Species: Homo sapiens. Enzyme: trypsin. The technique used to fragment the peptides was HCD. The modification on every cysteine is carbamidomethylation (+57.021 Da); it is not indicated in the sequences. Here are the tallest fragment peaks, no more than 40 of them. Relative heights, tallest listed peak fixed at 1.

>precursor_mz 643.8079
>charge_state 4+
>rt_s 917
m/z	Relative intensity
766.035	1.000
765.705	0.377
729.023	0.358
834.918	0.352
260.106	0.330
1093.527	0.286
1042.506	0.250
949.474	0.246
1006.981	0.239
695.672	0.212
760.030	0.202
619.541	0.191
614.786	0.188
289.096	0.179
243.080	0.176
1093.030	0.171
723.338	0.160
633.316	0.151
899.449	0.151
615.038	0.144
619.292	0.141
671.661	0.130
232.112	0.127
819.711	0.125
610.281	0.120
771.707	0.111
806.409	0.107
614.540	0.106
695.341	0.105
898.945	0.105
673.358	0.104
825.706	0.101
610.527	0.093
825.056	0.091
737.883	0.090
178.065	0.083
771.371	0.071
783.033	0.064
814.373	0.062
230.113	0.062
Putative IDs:
- VCQTADTQGHEHQTTRRSFNAK (confidence 0.99)
Theoretical neutral mass: 2571.1997 Da
Backbone bonds with an ion: 11 of 21
Source protein: Zinc finger protein Rlf (RLF, Q13129)
Species: Homo sapiens
Measured neutral mass: 2571.202 Da
Stretches of unproven order: H12-K22
Assigned peaks:
y11 2+	673.358
y12 2+	737.883
y13 2+	806.409
y14 2+	834.918
y15 2+	898.945
y16 2+	949.474
y16 3+	633.316
y17 2+	1006.981
y17 3+	671.661
y18 2+	1042.506
y18 3+	695.341
y19 2+	1093.030
y19 3+	729.023
y20 3+	771.707
y21 3+	825.056
b2	260.106
a2	232.112
internal QT	230.113
internal CQ	289.096
y18 3+ isotope	695.672
y15 2+ isotope	899.449
y19 2+ isotope	1093.527